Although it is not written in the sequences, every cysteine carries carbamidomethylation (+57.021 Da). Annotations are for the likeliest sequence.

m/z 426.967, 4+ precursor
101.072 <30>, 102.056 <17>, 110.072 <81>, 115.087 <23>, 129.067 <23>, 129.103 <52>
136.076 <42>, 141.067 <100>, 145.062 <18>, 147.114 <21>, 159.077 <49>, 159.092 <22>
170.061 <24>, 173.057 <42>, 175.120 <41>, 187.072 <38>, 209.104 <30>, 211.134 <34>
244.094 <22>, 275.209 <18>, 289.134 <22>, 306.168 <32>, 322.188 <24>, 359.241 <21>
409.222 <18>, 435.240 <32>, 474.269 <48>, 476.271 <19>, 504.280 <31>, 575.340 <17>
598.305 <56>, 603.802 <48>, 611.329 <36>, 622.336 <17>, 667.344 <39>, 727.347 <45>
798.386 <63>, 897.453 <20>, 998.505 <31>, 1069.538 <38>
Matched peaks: {"147.114": "y1+", "275.209": "y2+", "435.240": "y3+", "598.305": "y4+", "727.347": "y5+", "798.386": "y6+", "897.453": "y7+", "998.505": "y8+", "1069.538": "y9+", "603.802": "y10++", "187.072": "b2+", "244.094": "b3+", "129.103": "y1-H2O+", "159.077": "a2+", "101.072": "internal-GA-CO", "129.067": "internal-GA", "145.062": "internal-DG-CO", "173.057": "internal-DG", "209.104": "internal-HA", "289.134": "internal-CK", "322.188": "internal-AIH", "409.222": "internal-HATV", "102.056": "imm E", "110.072": "imm H", "136.076": "imm Y"}
Peptide call: ADGAAIHATVAEYCKK (99%)
Formula: C73H117N21O24S
Calculated monoisotopic mass: 1703.8301 Da
Matched intensity: 63%
Bonds covered: 12 of 15
Observed mass: 1703.839 Da
Residues whose order the peaks leave open: A1-D2, A4-I6

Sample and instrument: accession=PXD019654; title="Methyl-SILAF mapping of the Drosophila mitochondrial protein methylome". In terms of species, the sample is from Drosophila melanogaster. Digested with trypsin. The fragments were produced by HCD.